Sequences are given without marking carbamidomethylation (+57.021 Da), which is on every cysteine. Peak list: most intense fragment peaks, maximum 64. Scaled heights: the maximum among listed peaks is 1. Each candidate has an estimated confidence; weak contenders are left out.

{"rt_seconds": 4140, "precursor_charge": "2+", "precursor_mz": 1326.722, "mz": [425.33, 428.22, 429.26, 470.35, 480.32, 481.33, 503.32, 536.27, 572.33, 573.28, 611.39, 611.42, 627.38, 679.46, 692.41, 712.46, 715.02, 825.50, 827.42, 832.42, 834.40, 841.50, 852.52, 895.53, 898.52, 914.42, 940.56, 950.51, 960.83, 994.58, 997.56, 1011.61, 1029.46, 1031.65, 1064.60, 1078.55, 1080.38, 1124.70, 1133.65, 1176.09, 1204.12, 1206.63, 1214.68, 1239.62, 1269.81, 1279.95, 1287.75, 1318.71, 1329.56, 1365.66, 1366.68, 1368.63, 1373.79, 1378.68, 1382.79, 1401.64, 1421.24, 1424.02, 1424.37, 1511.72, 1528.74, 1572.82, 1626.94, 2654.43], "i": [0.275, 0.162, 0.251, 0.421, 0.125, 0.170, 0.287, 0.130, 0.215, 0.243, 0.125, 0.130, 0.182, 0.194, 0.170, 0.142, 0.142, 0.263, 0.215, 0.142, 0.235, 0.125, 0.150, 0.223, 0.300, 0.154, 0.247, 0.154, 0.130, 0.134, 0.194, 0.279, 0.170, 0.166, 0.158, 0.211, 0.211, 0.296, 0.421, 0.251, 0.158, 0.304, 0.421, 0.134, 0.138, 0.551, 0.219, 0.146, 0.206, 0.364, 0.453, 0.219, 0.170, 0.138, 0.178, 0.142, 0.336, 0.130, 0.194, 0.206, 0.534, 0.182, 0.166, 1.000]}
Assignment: IASLILTEGLIYPQLLTDYQMEK (0.90)
Elemental formula: C122H198N26O37S
Calculated monoisotopic mass: 2651.4132 Da
Intensity explained: 18%
Bond coverage: 7 of 22
Species: Chryseobacterium nematophagum
Explained peaks: 1365.66 is y11; 1528.74 is y12; 611.42 is b6; 712.46 is b7; 841.50 is b8; 898.52 is b9; 1011.61 is b10; 1124.70 is b11; 1287.75 is b12; 1511.72 is y12-NH3; 480.32 is b5-H2O

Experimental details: This sample is of Chryseobacterium nematophagum origin. Experimental condition: material: culture supernatant (secreted proteins); time: overnight culture; extract: TCA precipitation. Protein digestion was performed with trypsin. Data acquired on timsTOF HT.